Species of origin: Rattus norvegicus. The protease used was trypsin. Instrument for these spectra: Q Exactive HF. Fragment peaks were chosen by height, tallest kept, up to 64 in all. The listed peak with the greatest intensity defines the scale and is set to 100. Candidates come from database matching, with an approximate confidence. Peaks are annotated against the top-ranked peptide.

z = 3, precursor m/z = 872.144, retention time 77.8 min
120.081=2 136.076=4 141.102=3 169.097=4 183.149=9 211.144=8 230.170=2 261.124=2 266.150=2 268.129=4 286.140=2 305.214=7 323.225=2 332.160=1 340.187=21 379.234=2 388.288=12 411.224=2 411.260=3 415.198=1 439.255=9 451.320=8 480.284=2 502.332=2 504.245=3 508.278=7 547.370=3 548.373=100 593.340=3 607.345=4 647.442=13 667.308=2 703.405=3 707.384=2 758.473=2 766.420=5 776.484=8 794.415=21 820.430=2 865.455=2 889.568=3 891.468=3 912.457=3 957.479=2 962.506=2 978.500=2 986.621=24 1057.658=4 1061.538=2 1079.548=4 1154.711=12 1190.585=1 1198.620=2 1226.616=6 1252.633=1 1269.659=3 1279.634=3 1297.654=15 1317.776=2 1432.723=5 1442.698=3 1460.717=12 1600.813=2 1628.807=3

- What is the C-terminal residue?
  Residue: lysine (K).

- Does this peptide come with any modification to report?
  Yes, report carbamidomethylation on C3, a TMTpro tag on K4 and a TMTpro tag on K18.

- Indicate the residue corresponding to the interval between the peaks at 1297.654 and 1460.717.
  gap=163.063; residue=tyrosine (Y); residue mass=163.063

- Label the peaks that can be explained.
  {"548.373": "y2", "986.621": "y6", "794.415": "b4", "340.187": "int PLE", "1297.654": "b9", "647.442": "y3", "1460.717": "b10", "1154.711": "y8", "439.255": "int PLEV", "183.149": "int PL-CO", "776.484": "y4", "211.144": "int PL", "451.320": "y1", "305.214": "cleaved tag", "508.278": "int PAPLE", "1226.616": "b8", "766.420": "a4", "1432.723": "a10", "136.076": "Y immonium", "607.345": "int PAPLEV", "1079.548": "b7", "268.129": "int PST-H2O", "169.097": "int PA", "1057.658": "y7", "593.340": "int C(+57.02)K(+304.21)", "1628.807": "b12", "1279.634": "b9-H2O", "889.568": "y5", "1442.698": "b10-H2O", "504.245": "int PSTFA", "1269.659": "a9", "141.102": "int PA-CO", "891.468": "b5", "758.473": "y4-H2O", "707.384": "int NC(+57.02)K(+304.21)", "1198.620": "a8", "379.234": "int PAPL", "1317.776": "y9", "120.081": "F immonium", "978.500": "b6", "261.124": "int YP", "266.150": "int PAP", "667.308": "int PSTFAY", "286.140": "int PST", "1061.538": "b7-H2O", "1600.813": "a12", "411.224": "int APLE", "332.160": "int AYP"}

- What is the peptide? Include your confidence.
  SNC(+57.02)K(+304.21)PSTFAYPAPLEVPK(+304.21)
Chance of being right: 99%